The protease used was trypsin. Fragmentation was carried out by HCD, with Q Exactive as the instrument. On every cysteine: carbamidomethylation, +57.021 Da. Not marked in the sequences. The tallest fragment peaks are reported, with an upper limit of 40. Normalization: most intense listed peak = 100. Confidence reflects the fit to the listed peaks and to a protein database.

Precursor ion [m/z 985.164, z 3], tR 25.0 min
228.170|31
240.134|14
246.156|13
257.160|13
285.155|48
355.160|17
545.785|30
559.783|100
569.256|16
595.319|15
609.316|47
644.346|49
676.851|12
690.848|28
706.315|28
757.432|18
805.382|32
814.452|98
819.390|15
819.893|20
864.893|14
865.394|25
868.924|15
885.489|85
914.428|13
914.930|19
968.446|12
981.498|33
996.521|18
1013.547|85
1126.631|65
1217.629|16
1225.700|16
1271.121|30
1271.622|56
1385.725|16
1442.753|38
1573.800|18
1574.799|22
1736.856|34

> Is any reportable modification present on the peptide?
No.

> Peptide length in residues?
It contains 27 residues.

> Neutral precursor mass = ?
The calculation (m/z − 1.00728) × 3 returns 2952.470 Da.

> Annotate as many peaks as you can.
246.156 (y(2) +AR), 644.346 (y(6)), 757.432 (y(7) +L), 814.452 (y(8) +G), 885.489 (y(9) +A), 1013.547 (y(10) +Q), 1126.631 (y(11) +I), 1225.700 (y(12) +V), 1385.725 (y(13) +C), 1442.753 (y(14) +G), 1573.800 (y(15) +M), 1736.856 (y(16) +Y), 868.924 (y(16) 2+), 1271.121 (y(23) 2+), 285.155 (b(3) +ANV), 981.498 (b(9)), 559.783 (b(10) 2+ +H), 1217.629 (b(11) +V), 609.316 (b(11) 2+), 690.848 (b(12) 2+ +Y), 864.893 (b(15) 2+ +MGC), 914.428 (b(16) 2+ +V), 996.521 (y(10)-NH3), 257.160 (a(3)), 228.170 (internal VK), 355.160 (internal PEQ), 569.256 (internal PEQVD), 706.315 (internal PEQVDH), 865.394 (b(15) 2+ isotope), 914.930 (b(16) 2+ isotope), 1271.622 (y(23) 2+ isotope), 1574.799 (y(15) isotope)

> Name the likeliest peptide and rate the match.
1. ANVKPEQVDHVYMGCVIQAGLGQNVAR [0.99]

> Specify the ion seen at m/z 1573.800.
The identity of the m/z 1573.800 peak is y(15): the last 15 residues (MGCVIQAGLGQNVAR), charge 1+.

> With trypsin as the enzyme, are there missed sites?
There are none.